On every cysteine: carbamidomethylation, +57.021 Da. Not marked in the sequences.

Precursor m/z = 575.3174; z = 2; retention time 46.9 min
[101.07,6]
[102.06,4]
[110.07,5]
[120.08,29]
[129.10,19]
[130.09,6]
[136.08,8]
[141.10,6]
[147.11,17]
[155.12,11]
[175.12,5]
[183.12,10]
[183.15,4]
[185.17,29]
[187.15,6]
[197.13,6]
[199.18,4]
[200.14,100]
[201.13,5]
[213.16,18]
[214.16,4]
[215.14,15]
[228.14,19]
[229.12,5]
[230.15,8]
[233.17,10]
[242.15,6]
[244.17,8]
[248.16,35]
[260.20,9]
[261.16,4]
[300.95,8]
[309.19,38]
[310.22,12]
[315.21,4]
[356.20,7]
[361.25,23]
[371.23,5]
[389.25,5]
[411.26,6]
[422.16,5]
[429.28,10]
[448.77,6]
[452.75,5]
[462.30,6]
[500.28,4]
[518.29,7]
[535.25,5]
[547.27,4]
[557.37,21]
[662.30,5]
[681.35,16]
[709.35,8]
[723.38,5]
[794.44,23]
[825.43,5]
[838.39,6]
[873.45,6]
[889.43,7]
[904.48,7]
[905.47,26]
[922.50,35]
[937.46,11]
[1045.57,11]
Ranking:
1. NIQLYEEIK [50%]
2. NIQLYEELK [50%]
These differ only by I and L, which have the same mass.
Ion assignments, taking the likeliest candidate:
- immonium Q, 101.07
- immonium E, 102.06
- y1-H2O+, 129.10
- y1-NH3+, 130.09
- immonium Y, 136.08
- y1+, 147.11
- a2+, 200.14
- b2+, 228.14
- y2+, 260.20
- b3+, 356.20
- y3-H2O+, 371.23
- y3+, 389.25
- int YEE, 422.16
- y7-H2O++, 452.75
- y4-H2O+, 500.28
- y4+, 518.29
- int LYEE, 535.25
- y5+, 681.35
- y6+, 794.44
- y7-H2O+, 904.48
- y7-NH3+, 905.47
- y7+, 922.50

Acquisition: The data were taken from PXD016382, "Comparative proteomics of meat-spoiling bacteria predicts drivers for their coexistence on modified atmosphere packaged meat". Cleavage enzyme: trypsin. Acquisition details: instrument Q Exactive HF-X, fragmentation HCD.